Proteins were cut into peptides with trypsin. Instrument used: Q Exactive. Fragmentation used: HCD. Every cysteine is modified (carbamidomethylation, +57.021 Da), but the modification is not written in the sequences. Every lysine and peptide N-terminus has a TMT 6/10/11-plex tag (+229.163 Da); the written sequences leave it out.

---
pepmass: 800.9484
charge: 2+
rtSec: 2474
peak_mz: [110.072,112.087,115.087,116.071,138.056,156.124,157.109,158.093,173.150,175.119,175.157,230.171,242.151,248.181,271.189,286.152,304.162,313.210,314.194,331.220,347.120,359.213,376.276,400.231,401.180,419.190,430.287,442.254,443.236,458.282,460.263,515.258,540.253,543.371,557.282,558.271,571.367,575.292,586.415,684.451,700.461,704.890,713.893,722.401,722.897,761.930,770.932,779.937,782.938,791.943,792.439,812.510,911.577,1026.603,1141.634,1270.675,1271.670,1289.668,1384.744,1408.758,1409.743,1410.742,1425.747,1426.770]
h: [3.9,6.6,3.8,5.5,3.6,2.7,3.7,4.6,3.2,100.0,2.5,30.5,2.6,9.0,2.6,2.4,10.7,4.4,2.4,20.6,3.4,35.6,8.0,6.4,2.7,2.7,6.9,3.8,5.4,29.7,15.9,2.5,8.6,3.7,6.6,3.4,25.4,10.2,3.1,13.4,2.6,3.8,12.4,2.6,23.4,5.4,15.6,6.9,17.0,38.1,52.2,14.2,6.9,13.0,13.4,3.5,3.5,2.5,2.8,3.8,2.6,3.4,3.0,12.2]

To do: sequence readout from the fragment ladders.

The precursor appears at m/z 800.9484 with charge 2+; its neutral mass is 1599.882 Da.

We read the y series from the C-terminus, starting from water plus a proton (19.018):
y1 175.119: +156.101 = R
y2 331.220: +156.101 = R
y3 460.263: +129.043 = E
y4 575.292: +115.029 = D
The last y ion falls 1025.60 short of MH+, which corresponds to residues not identified by this step

b series, read from the N-terminus, starting from a proton (1.007):
b1 359.213: +358.206 = E with the terminal +229.16
b2 458.282: +99.069 = V
b3 571.367: +113.085 = L/I
b4 684.451: +113.084 = L/I
b5 812.510: +128.059 = Q
b6 911.577: +99.067 = V
b7 1026.603: +115.026 = D
b8 1141.634: +115.031 = D
b9 1270.675: +129.041 = E
b10 1426.770: +156.095 = R
From: last b ion; to: whole peptide (MH+ - H2O); difference: 156.11 = R

The peptide EVILQVDDERR is the match, with a theoretical mass of 1599.878 Da. The mass differences alone cannot distinguish L from I.

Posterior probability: 99%
Assignments: 112.087 -> Imm-R-NH3; 157.109 -> y1-H2O; 158.093 -> y1-NH3; 175.119 -> y1; 230.171 -> tag ion; 242.151 -> internal LQ; 286.152 -> internal ER; 313.210 -> y2-H2O; 314.194 -> y2-NH3; 331.220 -> y2; 359.213 -> b1; 401.180 -> internal DER; 430.287 -> a2; 442.254 -> y3-H2O; 443.236 -> y3-NH3; 458.282 -> b2; 460.263 -> y3; 543.371 -> a3; 557.282 -> y4-H2O; 571.367 -> b3; 575.292 -> y4; 684.451 -> b4; 704.890 -> b10-H2O²⁺; 713.893 -> b10²⁺; 791.943 -> precursor-H2O²⁺; 792.439 -> precursor-NH3²⁺; 812.510 -> b5; 911.577 -> b6; 1026.603 -> b7; 1141.634 -> b8; 1270.675 -> b9; 1271.670 -> b9 13C; 1408.758 -> b10-H2O; 1409.743 -> b10-NH3; 1410.742 -> b10-NH3 13C; 1426.770 -> b10